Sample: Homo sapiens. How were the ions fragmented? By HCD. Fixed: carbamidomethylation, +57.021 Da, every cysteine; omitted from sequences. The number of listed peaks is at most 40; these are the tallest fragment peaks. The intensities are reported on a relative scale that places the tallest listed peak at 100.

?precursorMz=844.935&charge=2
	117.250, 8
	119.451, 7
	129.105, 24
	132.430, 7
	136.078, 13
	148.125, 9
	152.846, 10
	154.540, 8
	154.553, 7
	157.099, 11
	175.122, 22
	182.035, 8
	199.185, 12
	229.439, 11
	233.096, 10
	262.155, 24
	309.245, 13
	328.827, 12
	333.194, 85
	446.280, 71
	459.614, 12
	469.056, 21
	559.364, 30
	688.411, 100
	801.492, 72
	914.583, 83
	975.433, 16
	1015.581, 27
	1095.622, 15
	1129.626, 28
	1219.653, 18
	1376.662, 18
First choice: (carb)-LGTDEDTLIEILASR
Match probability: 0.99
Close rivals: none found
Chemical formula: C71H121N19O28
Intensity explained: 64%
Bond coverage: 9 of 14
Protein: Annexin A1 (ANXA1, P04083)
Organism: Homo sapiens
Identified fragments:
y6 688.411
y3 333.194
y8 914.583
y7 801.492
y4 446.280
y5 559.364
a1 129.105
y2 262.155
y1 175.122
b1 157.099